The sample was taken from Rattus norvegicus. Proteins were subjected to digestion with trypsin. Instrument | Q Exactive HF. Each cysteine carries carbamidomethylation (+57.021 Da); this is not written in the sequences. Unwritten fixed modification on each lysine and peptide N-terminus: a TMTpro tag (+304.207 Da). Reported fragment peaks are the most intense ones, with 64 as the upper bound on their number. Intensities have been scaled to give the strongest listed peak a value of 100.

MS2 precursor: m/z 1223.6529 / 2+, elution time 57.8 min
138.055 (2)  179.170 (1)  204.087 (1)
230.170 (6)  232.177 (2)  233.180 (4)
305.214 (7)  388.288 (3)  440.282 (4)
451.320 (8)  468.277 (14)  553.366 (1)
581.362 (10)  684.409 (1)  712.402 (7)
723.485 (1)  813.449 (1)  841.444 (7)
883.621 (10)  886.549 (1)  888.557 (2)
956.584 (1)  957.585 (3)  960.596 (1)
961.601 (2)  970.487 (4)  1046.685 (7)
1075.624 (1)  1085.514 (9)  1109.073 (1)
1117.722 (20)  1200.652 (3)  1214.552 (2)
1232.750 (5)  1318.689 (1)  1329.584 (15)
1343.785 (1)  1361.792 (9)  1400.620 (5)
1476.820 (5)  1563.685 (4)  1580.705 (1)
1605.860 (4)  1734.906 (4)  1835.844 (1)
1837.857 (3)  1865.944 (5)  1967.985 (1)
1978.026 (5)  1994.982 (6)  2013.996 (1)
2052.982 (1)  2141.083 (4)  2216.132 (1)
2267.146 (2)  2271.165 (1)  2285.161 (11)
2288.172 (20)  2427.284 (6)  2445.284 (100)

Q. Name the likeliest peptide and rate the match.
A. YLMEEDEDAYKK
Confidence in the match: confident, 99%

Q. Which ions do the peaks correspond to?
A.
* 305.214 = whole tag
* 440.282 = a1
* 451.320 = y1
* 468.277 = b1
* 553.366 = a2
* 581.362 = b2
* 684.409 = a3
* 712.402 = b3
* 813.449 = a4
* 841.444 = b4
* 883.621 = y2
* 970.487 = b5
* 1046.685 = y3
* 1085.514 = b6
* 1117.722 = y4
* 1214.552 = b7
* 1232.750 = y5
* 1329.584 = b8
* 1343.785 = y6-H2O
* 1361.792 = y6
* 1400.620 = b9
* 1476.820 = y7
* 1563.685 = b10
* 1605.860 = y8
* 1734.906 = y9
* 1865.944 = y10